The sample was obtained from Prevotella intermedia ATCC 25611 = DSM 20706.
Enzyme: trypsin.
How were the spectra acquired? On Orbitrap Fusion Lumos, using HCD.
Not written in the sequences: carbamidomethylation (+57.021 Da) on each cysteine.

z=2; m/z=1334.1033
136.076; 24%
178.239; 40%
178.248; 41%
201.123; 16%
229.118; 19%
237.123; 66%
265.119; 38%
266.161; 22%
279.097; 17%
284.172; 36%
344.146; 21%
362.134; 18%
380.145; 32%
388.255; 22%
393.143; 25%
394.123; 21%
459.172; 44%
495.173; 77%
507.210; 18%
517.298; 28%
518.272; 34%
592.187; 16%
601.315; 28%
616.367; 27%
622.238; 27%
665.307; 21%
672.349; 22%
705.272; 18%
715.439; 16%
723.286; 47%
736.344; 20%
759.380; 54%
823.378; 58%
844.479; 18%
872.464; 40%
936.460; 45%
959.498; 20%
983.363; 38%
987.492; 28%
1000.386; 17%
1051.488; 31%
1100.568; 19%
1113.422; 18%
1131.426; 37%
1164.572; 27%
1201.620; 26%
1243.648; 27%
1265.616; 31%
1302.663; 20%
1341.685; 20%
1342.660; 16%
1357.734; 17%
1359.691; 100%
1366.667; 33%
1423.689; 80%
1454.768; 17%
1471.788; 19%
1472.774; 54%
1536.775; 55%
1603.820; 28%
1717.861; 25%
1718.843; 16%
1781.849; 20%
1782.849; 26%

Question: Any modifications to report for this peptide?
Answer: Yes - oxidation on M19.

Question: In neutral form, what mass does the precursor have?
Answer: By the relation M = (m/z − 1.00728) × 2, M is 2666.192 Da.

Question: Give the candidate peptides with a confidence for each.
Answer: TYDDLDYNMLGTTLDISAM(ox)SFHK (confident)

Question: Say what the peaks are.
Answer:
ion	m/z
y2	284.172
y4	518.272
y5	665.307
y6	736.344
y7	823.378
y8	936.460
y9	1051.488
y10	1164.572
y11	1265.616
y12	1366.667
y13	1423.689
y14	1536.775
y16	1781.849
b2	265.119
b3	380.145
b4	495.173
b6	723.286
b8	1000.386
b9	1131.426
y2-H2O	266.161
y6-CH4SO	672.349
y7-CH4SO	759.380
y8-CH4SO	872.464
y9-CH4SO	987.492
y10-CH4SO	1100.568
y11-CH4SO	1201.620
y12-CH4SO	1302.663
y13-CH4SO	1359.691
y14-CH4SO	1472.774
y15-CH4SO	1603.820
y16-CH4SO	1717.861
b3-H2O	362.134
b6-H2O	705.272
b8-NH3	983.363
b9-H2O	1113.422
a2	237.123
int IS	201.123
int DL	229.118
int YD	279.097
int DDL	344.146
int DYN	393.143
int YDD	394.123
int DDLD	459.172
int YDDL	507.210
imm(Y)	136.076
y16 isotope	1782.849